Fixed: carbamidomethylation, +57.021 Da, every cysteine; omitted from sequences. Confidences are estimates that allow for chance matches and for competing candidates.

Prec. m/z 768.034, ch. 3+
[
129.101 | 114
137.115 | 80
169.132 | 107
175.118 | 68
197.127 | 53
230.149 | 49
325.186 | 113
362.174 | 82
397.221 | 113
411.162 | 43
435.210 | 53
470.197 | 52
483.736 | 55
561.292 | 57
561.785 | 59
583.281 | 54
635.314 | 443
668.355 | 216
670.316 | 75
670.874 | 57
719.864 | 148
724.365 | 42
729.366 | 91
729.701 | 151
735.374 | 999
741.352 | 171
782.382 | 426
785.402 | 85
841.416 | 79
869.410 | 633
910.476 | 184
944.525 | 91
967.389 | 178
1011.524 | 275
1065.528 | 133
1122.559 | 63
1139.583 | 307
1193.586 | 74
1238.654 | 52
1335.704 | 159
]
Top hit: S(+79.97)REDLSAQPVQTKFPAYER
Assignment confidence: very likely, 95%
Calculated mass: 2301.0791 Da | Backbone bonds with an ion: 8 of 18 | Protein: Tight junction protein 1 (TJP1, Q07157) | Protein's organism: Homo sapiens
Fragment matches: 175.118 y1, 635.314 y5, 782.382 y6, 910.476 y7, 1011.524 y8, 1139.583 y9, 1238.654 y10, 1335.704 y11, 668.355 y11(2+), 967.389 b8, 1122.559 y9-NH3, 561.292 y9-H2O(2+), 561.785 y9-NH3(2+), 470.197 b4-H3PO4, 583.281 b5-H3PO4, 670.316 b6-H3PO4, 741.352 b7-H3PO4, 411.162 b7-H2O(2+), 869.410 b8-H3PO4, 435.210 b8-H3PO4(2+), 483.736 b9-H3PO4(2+), 1065.528 b10-H3PO4, 1193.586 b11-H3PO4, 785.402 b14-H3PO4(2+), 735.374 parent-H3PO4(3+), 169.132 internal-PV-CO, 197.127 internal-PV, 230.149 internal-TK, 325.186 internal-QPV

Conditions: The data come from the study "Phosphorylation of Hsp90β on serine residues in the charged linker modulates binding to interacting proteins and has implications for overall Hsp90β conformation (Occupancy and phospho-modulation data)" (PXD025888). Organism: Homo sapiens. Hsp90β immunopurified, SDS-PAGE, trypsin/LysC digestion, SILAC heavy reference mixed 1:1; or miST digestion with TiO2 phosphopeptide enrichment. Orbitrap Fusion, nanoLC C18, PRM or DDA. Acquisition instrument: Orbitrap Fusion.